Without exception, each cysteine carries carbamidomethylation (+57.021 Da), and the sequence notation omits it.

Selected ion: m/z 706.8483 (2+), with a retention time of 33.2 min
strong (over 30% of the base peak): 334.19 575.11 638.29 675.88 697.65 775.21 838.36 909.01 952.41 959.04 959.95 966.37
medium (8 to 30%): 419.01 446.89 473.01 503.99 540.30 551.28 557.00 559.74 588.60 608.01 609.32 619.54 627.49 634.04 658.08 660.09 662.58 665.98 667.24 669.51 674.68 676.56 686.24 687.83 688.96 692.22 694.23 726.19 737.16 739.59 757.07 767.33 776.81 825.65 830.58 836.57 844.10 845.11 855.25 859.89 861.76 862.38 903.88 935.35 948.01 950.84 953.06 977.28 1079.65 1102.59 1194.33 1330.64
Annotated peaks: {"966.37": "y9", "638.29": "y5", "838.36": "y7", "697.65": "prec-H2O²⁺", "575.11": "b6", "775.21": "b8", "909.01": "y8", "334.19": "b3", "551.28": "y4", "737.16": "y6", "419.01": "a4 or y3-NH3", "1079.65": "y10", "503.99": "b5", "1194.33": "y11", "862.38": "b9", "540.30": "y10²⁺", "977.28": "b10"}
Peptide matches:
1. FADIGATVSDNFR, probability 99%
Formula: C62H93N17O21
Monoisotopic mass: 1411.6732 Da
Intensity explained: 42%
Bond coverage: 9 of 12
Protein match: Phosphopentomutase (deoB, A0A2T5ILM8)
Measured neutral mass: 1411.682 Da
Order not shown by the fragments: F1-A2, N11-R13

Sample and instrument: Biological source: Trichococcus patagoniensis. Sample conditions: strain: DSM 18806T; material: cells; treatment: growth at 0 °C; extract: French press lysate, in-gel tryptic digest; fraction: gel slice c. Enzyme used for proteolysis: trypsin. The peptide ions were fragmented by CID; the mass spectrometer was LTQ Orbitrap. MS2 resolution: low (0.5 m/z tolerance).